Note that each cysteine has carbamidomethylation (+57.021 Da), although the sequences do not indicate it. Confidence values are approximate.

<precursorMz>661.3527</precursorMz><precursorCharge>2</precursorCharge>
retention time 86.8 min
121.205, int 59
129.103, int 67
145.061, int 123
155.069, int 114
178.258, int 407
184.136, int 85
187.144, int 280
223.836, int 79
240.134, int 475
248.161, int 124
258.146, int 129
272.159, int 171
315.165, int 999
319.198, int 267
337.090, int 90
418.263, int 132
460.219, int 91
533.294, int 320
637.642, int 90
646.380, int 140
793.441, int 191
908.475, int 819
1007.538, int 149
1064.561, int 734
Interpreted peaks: 248.161 (y(2)), 319.198 (y(3)), 418.263 (y(4)), 533.294 (y(5)), 646.380 (y(6)), 793.441 (y(7)), 908.475 (y(8)), 1007.538 (y(9)), 1064.561 (y(10)), 145.061 (b(1)), 258.146 (b(2)), 315.165 (b(3)), 129.103 (y(1)-H2O), 240.134 (b(2)-H2O), 272.159 (VAT internal)
Best match: [Carbamyl]-TLGVDFIDVATK (high, 90%)
PTMs: carbamylation on the N-terminus | Monoisotopic mass: 1320.6925 Da | Share of listed intensity explained: 79% | Precursor neutral mass: 1320.691 Da | Order not fixed by the main ion series: T11-K12

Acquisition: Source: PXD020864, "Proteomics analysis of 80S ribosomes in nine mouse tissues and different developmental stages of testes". The biological source of the sample is Mus musculus. Recorded for this sample: material: liver; time: adult; extract: 80S ribosome (monosome) proteins. Proteolytic enzyme: trypsin. Precursors were fragmented using HCD; instrument: Orbitrap Fusion Lumos.